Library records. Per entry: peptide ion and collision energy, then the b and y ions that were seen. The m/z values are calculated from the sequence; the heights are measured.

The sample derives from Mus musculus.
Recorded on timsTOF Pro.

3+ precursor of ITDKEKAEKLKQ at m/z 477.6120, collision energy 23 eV
(388.255 61)(y3)  (422.766 79)(y7++)
(458.261 60)(b4)  (516.350 55)(y4)
(522.290 70)(b9++)  (551.335 63)(y9++)
(578.832 57)(b10++)  (608.848 71)(y10++)
(642.880 64)(b11++)  (645.393 53)(y5)
(659.372 100)(y11++)  (715.398 68)(b6)
(716.430 37)(y6)  (786.436 69)(b7)
(844.525 86)(y7)  (973.568 31)(y8)
(1043.573 28)(b9)

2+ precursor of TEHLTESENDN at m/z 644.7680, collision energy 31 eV
(362.131 51)(y3)  (368.156 31)(b3)
(481.241 51)(b4)  (491.173 47)(y4)
(578.205 39)(y5)  (582.288 58)(b5)
(711.331 63)(b6)  (798.363 58)(b7)
(808.296 72)(y7)  (927.405 100)(b8)
(1041.448 60)(b9)  (1058.438 35)(y9)

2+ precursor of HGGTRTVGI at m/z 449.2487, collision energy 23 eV
(509.258 19)(b5)  (545.341 8)(y5)
(610.306 8)(b6)  (646.388 32)(y6)
(703.410 64)(y7)  (709.374 8)(b7)
(760.431 100)(y8)  (766.395 19)(b8)

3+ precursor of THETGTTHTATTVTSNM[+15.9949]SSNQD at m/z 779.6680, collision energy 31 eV
(368.156 63)(b3)  (376.146 80)(y3)
(463.178 44)(y4)  (469.204 32)(b4)
(483.717 100)(b9++)  (519.236 60)(b10++)
(550.210 60)(y5)  (569.760 37)(b11++)
(620.284 41)(b12++)  (669.818 67)(b13++)
(697.246 38)(y6)  (720.342 55)(b14++)
(728.321 40)(b7)  (763.858 36)(b15++)
(811.289 32)(y7)  (820.879 52)(b16++)
(865.380 58)(b8)  (894.397 26)(b17++)
(898.321 36)(y8)  (937.913 52)(b18++)
(966.428 30)(b9)  (981.429 66)(b19++)
(999.368 30)(y9)  (1037.465 36)(b10)
(1038.450 42)(b20++)  (1049.945 24)(y20++)
(1098.437 21)(y10)

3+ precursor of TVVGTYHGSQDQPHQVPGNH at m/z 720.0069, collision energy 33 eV
(300.192 4)(b3)  (327.141 17)(y3)
(357.213 31)(b4)  (394.694 26)(y7++)
(424.194 73)(y4)  (443.220 55)(y8++)
(458.261 27)(b5)  (507.249 44)(y9++)
(523.262 44)(y5)  (564.763 30)(y10++)
(573.265 16)(b11++)  (621.324 35)(b6)
(628.792 28)(y11++)  (637.294 37)(b12++)
(651.321 33)(y6)  (672.308 34)(y12++)
(700.819 57)(y13++)  (754.350 31)(b14++)
(758.383 25)(b7)  (769.348 28)(y14++)
(788.380 27)(y7)  (815.405 15)(b8)
(818.379 43)(b15++)  (850.880 27)(y15++)
(867.913 100)(b16++)  (885.433 20)(y8)
(901.404 59)(y16++)  (902.437 12)(b9)
(916.440 29)(b17++)  (929.914 47)(y17++)
(944.950 26)(b18++)  (979.449 86)(y18++)
(1001.972 42)(b19++)  (1013.491 32)(y9)
(1030.495 12)(b10)

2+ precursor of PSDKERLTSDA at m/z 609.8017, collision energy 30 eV
(300.119 55)(b3)  (662.347 77)(y6)
(791.389 63)(y7)  (826.442 78)(b7)
(919.484 68)(y8)  (927.489 74)(b8)
(1034.511 100)(y9)

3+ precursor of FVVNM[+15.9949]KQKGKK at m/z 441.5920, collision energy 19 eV
(346.213 14)(b3)  (460.324 10)(y4)
(489.282 38)(y8++)  (538.816 100)(y9++)
(588.350 21)(y10++)  (588.383 45)(y5)
(588.832 41)(b10++)  (716.478 30)(y6)